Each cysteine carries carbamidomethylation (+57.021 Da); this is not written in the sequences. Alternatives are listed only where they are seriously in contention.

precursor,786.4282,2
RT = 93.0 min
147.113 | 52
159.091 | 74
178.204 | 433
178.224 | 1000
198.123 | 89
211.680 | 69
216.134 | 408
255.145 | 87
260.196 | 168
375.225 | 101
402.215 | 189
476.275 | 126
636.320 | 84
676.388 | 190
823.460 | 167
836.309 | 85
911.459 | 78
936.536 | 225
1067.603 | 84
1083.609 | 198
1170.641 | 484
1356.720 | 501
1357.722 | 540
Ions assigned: 147.11 = y1 +K, 260.20 = y2 +L, 375.23 = y3 +D, 476.28 = y4 +T, 676.39 = y6 +SL, 823.46 = y7 +F, 936.54 = y8 +L, 1083.61 = y9 +F, 1170.64 = y10 +S, 1356.72 = y11 +W, 216.13 = b2 +SK, 402.22 = b3 +W, 636.32 = b5 +SF, 198.12 = b2-H2O, 159.09 = Imm-W, 1357.72 = y11 isotope
Call: SKWSFLFSLTDLK
Certainty: 0.99
Calculated mass: 1570.8395 Da
Precursor mass error: +1.5 ppm
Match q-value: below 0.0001

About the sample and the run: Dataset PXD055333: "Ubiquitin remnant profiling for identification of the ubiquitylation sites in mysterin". Species sampled: Homo sapiens. Experimental condition: strain: HEK293T; material: cells; genotype: mysterin RING finger and RZ finger mutant (H4014N/H4509A) overexpression; extract: K-ε-GG ubiquitin remnant peptide enrichment. The proteins had been digested by trypsin. Which instrument and fragmentation? Orbitrap Fusion Lumos and HCD.